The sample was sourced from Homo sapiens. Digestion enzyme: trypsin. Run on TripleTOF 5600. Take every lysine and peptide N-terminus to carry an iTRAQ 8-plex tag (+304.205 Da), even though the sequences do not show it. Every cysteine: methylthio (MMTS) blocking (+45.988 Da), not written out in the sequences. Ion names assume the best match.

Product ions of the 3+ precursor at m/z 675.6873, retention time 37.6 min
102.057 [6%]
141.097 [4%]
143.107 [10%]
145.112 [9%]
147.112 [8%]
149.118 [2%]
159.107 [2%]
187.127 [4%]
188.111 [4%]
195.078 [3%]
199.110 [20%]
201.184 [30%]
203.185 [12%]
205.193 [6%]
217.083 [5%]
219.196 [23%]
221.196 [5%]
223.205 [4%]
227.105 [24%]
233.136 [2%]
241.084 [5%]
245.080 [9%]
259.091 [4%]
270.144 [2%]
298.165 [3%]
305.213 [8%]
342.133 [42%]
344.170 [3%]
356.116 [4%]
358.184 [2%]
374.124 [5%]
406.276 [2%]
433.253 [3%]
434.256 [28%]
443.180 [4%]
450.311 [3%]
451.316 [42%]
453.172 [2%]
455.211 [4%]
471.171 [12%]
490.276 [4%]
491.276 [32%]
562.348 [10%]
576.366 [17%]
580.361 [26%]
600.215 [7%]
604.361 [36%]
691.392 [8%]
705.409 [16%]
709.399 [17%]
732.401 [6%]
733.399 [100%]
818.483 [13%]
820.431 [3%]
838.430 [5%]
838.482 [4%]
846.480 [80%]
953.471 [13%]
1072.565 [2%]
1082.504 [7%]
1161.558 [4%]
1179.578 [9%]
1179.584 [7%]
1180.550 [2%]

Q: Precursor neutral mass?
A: A neutral mass of 2024.040 Da follows from (m/z − 1.00728) × 3.

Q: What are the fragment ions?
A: 451.316 y1 +K | 580.361 y2 +E | 709.399 y3 +E | 838.430 y4 +E | 953.471 y5 +D | 1082.504 y6 +E | 1179.578 y7 +P | 434.256 b1 +E | 491.276 b2 +G | 604.361 b3 +L | 733.399 b4 +E | 846.480 b5 +L | 1072.565 b7 +PE | 562.348 y2-H2O | 691.392 y3-H2O | 820.431 y4-H2O | 1161.558 y7-H2O | 576.366 a3 | 705.409 a4 | 259.091 EE internal | 455.211 LPED internal | 471.171 PEDE internal | 600.215 PEDEE internal | 305.213 cleaved tag

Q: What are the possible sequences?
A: EGLELPEDEEEK
Estimated confidence: confident